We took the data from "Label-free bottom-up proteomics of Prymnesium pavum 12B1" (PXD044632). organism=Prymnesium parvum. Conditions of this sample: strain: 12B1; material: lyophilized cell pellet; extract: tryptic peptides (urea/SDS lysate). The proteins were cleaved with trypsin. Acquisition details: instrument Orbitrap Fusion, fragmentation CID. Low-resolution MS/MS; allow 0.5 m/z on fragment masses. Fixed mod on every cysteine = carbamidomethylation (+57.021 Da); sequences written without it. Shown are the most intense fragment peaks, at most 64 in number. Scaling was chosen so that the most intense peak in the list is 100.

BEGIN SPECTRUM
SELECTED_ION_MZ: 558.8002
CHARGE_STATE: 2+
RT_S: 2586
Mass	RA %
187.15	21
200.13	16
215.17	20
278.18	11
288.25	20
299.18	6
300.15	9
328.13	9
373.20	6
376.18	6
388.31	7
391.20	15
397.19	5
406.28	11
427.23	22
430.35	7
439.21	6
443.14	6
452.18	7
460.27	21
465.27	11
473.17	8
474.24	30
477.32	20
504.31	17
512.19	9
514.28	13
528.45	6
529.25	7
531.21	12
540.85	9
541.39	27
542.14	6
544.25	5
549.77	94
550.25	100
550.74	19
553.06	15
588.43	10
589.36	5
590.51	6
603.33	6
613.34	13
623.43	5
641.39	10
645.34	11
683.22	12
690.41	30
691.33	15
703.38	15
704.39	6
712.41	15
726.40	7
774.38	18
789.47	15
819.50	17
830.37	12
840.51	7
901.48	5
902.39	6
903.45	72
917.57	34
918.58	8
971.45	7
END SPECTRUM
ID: AQQVSVLSER
Assignment confidence: 0.99
Elemental formula: C46H81N15O17
Bond coverage: 6 of 9
Neutral mass: 1115.586 Da
Annotated peaks: 200.13 = b2, 300.15 = a3, 328.13 = b3, 373.20 = y3-H2O, 391.20 = y3, 427.23 = b4, 504.31 = y4, 514.28 = b5, 550.25 = p-H2O^2, 603.33 = y5, 613.34 = b6, 690.41 = y6, 691.33 = y6+i, 726.40 = b7, 789.47 = y7, 917.57 = y8, 918.58 = y8+i